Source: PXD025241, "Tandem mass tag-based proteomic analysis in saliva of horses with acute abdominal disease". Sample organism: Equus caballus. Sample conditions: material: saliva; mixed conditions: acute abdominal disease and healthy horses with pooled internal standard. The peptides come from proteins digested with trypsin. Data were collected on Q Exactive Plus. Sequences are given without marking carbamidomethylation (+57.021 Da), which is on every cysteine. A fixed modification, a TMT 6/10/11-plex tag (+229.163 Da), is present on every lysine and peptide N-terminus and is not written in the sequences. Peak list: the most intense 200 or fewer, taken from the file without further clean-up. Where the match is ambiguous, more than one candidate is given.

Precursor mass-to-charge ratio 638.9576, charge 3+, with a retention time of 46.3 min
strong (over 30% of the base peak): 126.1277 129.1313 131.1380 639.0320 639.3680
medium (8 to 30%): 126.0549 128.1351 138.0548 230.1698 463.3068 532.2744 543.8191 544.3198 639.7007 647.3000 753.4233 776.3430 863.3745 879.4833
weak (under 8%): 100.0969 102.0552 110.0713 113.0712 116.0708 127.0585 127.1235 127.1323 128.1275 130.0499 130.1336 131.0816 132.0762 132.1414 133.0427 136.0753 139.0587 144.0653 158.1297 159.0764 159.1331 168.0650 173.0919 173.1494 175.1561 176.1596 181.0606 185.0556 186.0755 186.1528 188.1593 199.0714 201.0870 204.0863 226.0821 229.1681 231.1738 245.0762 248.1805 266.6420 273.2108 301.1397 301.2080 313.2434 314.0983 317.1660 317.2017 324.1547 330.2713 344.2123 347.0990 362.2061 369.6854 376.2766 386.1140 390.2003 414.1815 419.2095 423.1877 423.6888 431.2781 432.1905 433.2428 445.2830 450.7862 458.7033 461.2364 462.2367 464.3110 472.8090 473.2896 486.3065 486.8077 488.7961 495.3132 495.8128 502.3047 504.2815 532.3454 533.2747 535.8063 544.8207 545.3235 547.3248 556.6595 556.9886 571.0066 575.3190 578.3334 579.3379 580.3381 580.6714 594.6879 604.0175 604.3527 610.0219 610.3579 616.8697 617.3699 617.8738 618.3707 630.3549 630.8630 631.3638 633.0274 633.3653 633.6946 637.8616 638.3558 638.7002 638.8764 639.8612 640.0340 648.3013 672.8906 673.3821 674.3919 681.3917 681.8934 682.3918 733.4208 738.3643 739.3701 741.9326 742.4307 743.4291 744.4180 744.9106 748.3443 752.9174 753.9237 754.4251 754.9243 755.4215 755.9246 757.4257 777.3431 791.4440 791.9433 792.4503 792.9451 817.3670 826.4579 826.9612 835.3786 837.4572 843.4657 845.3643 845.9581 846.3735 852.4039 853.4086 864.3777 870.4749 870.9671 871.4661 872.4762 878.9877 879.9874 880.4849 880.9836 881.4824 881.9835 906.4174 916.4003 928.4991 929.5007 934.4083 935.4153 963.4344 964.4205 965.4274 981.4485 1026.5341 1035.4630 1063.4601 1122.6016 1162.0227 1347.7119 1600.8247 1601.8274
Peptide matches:
1. CAADESAENCDKS (99%)
Theoretical neutral mass: 1913.8501 Da
Mass error: +0.5 ppm
Explained intensity: 48%
Backbone bonds with an ion: 11 of 12
From protein: Albumin (ALB, P35747)
Peptide ends: one end was not made by the enzyme
Peak identities:
m/z 129.1313: tag reporter
m/z 126.1277: tag reporter
m/z 131.1380: tag reporter
m/z 230.1698: tag ion
m/z 647.3000: b4+
m/z 463.3068: y2+
m/z 776.3430: b5+
m/z 532.2744: b3+
m/z 128.1351: tag reporter
m/z 863.3745: b6+
m/z 578.3334: y3+
m/z 102.0552: imm(E)
m/z 845.3643: b6-H2O+
m/z 461.2364: b2+
m/z 738.3643: y4+
m/z 130.1336: tag reporter
m/z 852.4039: y5+
m/z 934.4083: b7+
m/z 835.3786: y5-NH3+
m/z 390.2003: b1+
m/z 127.1323: tag reporter
m/z 132.1414: tag reporter isotope
m/z 648.3013: b4+ isotope
m/z 748.3443: a5+
m/z 1063.4601: b8+
m/z 464.3110: y2+ isotope
m/z 864.3777: b6+ isotope
m/z 133.0427: imm(C(cam))
m/z 777.3431: b5+ isotope
m/z 846.3735: b6-H2O+ isotope
m/z 128.1275: tag reporter
m/z 981.4485: y6+
m/z 853.4086: y5+ isotope
m/z 964.4205: y6-NH3+
m/z 231.1738: tag ion isotope
m/z 533.2747: b3+ isotope
m/z 579.3379: y3+ isotope
m/z 935.4153: b7+ isotope
m/z 433.2428: a2+
m/z 127.1235: tag reporter
m/z 739.3701: y4+ isotope
m/z 504.2815: a3+
m/z 362.2061: a1+
m/z 906.4174: a7+
m/z 963.4344: y6-H2O+
m/z 1035.4630: y7-NH3+
m/z 369.6854: y4++
m/z 965.4274: y6-NH3+ isotope
m/z 462.2367: b2+ isotope
m/z 916.4003: b7-H2O+